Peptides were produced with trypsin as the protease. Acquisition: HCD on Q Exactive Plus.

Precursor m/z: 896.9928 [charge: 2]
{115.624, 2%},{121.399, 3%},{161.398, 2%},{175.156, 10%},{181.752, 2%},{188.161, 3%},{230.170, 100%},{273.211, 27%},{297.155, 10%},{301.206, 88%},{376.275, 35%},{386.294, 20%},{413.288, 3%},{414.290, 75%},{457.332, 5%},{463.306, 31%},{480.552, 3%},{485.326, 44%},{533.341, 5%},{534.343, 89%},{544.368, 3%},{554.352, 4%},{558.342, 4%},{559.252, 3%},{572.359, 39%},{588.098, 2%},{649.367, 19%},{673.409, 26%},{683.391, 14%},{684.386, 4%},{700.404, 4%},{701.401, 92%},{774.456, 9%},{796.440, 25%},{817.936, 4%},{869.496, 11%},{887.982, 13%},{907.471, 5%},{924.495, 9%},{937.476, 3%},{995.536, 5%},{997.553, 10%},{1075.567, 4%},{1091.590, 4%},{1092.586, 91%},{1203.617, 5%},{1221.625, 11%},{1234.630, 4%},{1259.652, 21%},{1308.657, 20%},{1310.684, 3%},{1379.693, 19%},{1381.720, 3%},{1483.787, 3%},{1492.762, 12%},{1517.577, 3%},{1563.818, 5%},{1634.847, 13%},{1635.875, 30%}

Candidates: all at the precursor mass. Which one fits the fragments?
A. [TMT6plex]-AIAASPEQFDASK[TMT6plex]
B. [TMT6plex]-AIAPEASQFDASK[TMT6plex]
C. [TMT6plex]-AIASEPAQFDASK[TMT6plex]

The answer is C. The b and y ions that match come to 15 for A, 15 for B and 19 for C.

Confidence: near certain, 99%
Peak labels: 230.170 = cleaved tag | 273.211 = a1 | 297.155 = internal-PAQ | 301.206 = b1 | 376.275 = y1 | 386.294 = a2 | 414.290 = b2 | 457.332 = a3 | 463.306 = y2 | 485.326 = b3 | 534.343 = y3 | 544.368 = a4 | 554.352 = b4-H2O | 559.252 = internal-PAQFD | 572.359 = b4 | 649.367 = y4 | 673.409 = a5 | 683.391 = b5-H2O | 701.401 = b5 | 796.440 = y5 | 869.496 = b7 | 887.982 = precursor-H2O(2+) | 907.471 = y6-NH3 | 924.495 = y6 | 995.536 = y7 | 997.553 = b8 | 1075.567 = y8-NH3 | 1092.586 = y8 | 1203.617 = y9-H2O | 1221.625 = y9 | 1259.652 = b10 | 1308.657 = y10 | 1379.693 = y11